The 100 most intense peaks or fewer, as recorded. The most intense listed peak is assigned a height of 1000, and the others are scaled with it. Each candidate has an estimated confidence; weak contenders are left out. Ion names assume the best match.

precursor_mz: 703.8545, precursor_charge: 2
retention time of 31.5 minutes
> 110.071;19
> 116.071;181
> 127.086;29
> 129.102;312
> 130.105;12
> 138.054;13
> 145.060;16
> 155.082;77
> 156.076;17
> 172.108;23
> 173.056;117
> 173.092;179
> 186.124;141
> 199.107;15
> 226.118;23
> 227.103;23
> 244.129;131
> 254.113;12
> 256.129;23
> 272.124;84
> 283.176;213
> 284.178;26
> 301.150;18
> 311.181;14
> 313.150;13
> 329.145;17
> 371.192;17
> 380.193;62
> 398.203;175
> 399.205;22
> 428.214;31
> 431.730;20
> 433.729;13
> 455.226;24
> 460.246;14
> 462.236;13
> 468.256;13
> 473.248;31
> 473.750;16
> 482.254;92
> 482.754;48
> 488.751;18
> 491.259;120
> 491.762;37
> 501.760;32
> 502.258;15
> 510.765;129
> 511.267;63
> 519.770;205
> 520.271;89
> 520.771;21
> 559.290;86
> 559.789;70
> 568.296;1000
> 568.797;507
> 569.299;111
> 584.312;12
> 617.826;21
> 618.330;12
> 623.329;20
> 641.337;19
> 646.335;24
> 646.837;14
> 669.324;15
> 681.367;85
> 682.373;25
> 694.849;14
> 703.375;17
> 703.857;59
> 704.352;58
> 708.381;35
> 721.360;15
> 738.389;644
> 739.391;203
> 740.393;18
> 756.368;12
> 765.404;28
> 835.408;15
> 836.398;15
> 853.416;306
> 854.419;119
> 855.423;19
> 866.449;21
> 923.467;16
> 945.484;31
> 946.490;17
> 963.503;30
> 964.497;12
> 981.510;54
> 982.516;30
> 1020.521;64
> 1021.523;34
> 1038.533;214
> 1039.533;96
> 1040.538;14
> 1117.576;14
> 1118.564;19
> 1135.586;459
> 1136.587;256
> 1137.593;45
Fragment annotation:
116.071: y1 +P
173.092: y2 +G
371.192: y4 +PT
428.214: y5 +G
584.312: y6 +R
681.367: y7 +P
738.389: y8 +G
853.416: y9 +D
981.510: y10 +K
491.259: y10++
1038.533: y11 +G
519.770: y11++
1135.586: y12 +P
568.296: y12++
617.826: y13++ +V
173.056: b2 +DG
272.124: b3 +V
669.324: b7
155.082: y2-H2O
256.129: y3-H2O
721.360: y8-NH3
835.408: y9-H2O
836.398: y9-NH3
963.503: y10-H2O
482.254: y10-H2O++
1020.521: y11-H2O
510.765: y11-H2O++
1117.576: y12-H2O
1118.564: y12-NH3
559.290: y12-H2O++
254.113: b3-H2O
145.060: a2
244.129: a3
694.849: parent-H2O++
703.857: parent++
186.124: int(GK)
199.107: int(PT)
283.176: int(PGK)
301.150: int(GKD)
311.181: int(GPR)
313.150: int(GPTG)
398.203: int(PGKD)
455.226: int(PGKDG)
284.178: int(PGK) M+1
399.205: int(PGKD) M+1
482.754: y10-H2O++ M+1
491.762: y10++ M+1
511.267: y11-H2O++ M+1
520.271: y11++ M+1
520.771: y11++ M+2
559.789: y12-H2O++ M+1
568.797: y12++ M+1
569.299: y12++ M+2
618.330: y13++ M+1
682.373: y7 M+1
739.391: y8 M+1
740.393: y8 M+2
854.419: y9 M+1
855.423: y9 M+2
982.516: y10 M+1
1021.523: y11-H2O M+1
1039.533: y11 M+1
1040.538: y11 M+2
1136.587: y12 M+1
1137.593: y12 M+2
Match: DGVPGKDGPRGPTGP
Confidence: 99%
Modifications: none | Elemental formula: C59H95N19O21 | Backbone bonds with an ion: 12 of 14 | Organism: Homo sapiens

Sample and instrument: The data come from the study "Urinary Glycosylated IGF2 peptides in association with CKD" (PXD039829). Sample species: Homo sapiens. Experimental condition: material: urine; method: CE-MS/MS, Orbitrap Velos, positive mode, HCD. No protease was added before measurement.